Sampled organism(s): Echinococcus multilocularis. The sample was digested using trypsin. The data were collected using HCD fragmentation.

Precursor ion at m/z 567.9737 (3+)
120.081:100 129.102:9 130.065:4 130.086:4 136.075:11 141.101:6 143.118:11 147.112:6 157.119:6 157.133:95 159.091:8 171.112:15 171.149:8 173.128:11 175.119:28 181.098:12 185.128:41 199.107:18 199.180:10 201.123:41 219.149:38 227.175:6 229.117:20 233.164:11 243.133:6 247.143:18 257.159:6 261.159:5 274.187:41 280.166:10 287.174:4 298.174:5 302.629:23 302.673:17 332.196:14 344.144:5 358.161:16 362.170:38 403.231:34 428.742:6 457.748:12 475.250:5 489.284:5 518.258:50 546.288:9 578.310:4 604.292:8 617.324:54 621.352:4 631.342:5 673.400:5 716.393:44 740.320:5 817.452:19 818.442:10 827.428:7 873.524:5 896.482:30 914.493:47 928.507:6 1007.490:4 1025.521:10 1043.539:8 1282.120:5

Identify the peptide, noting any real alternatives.
AIFVDLEPTVVDEVR
P(correct): 0.99

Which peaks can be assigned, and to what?
ion	m/z
imm F	120.081
a2	157.133
int PT-CO	171.112
int TV-CO	173.128
y1	175.119
int PT-H2O	181.098
b2	185.128
int PT	199.107
int TV	201.123
int FV-CO	219.149
int DL	229.117
int IF-CO	233.164
int LE	243.133
int FV	247.143
y2-NH3	257.159
int IF	261.159
y2	274.187
int PTV-H2O	280.166
int PTV	298.174
b3	332.196
int VDE	344.144
int DLE	358.161
int FVD	362.170
y3	403.231
y8(2+)	457.748
y4	518.258
b5	546.288
y5	617.324
y6	716.393
y8-H2O	896.482
y8	914.493
y9-H2O	1025.521
y9	1043.539

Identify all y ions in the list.
y1, y2, y3, y4, y5, y6, y8 and y9.

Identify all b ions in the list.
b2, b3 and b5.

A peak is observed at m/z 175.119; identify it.
Ion: y1. m/z: 175.119. Corresponds to the last residue (R), charge 1+.